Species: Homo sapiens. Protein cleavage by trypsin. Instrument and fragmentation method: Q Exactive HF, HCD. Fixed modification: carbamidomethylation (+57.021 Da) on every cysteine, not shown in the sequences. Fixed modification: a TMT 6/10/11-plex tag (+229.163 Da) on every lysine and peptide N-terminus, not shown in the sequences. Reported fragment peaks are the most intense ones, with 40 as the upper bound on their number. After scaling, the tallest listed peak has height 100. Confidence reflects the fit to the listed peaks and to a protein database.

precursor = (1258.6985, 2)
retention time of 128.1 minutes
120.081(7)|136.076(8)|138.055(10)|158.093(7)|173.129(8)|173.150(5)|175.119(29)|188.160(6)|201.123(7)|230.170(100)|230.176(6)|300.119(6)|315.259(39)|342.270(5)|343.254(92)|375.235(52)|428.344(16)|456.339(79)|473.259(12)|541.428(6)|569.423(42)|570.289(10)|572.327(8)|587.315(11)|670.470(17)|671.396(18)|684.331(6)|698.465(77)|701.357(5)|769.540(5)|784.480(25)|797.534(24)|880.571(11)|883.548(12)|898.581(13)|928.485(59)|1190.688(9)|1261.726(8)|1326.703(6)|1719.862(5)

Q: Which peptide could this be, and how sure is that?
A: {"LLLEVTYEAIVDGGINPDSLR": "99%"}

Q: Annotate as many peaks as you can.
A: 175.12 = y1; 375.24 = y3; 587.32 = y5; 701.36 = y6; 928.49 = y9; 1326.70 = y13; 1719.86 = y16; 343.25 = b1; 456.34 = b2; 569.42 = b3; 698.47 = b4; 797.53 = b5; 898.58 = b6; 1190.69 = b8; 1261.73 = b9; 158.09 = y1-NH3; 570.29 = y5-NH3; 684.33 = y6-NH3; 880.57 = b6-H2O; 315.26 = a1; 428.34 = a2; 541.43 = a3; 670.47 = a4; 769.54 = a5; 173.13 = int VT-CO; 201.12 = int VT; 300.12 = int PDS; 136.08 = Y immonium; 230.17 = cleaved tag

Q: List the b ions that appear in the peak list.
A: b1, b2, b3, b4, b5, b6, b8 and b9.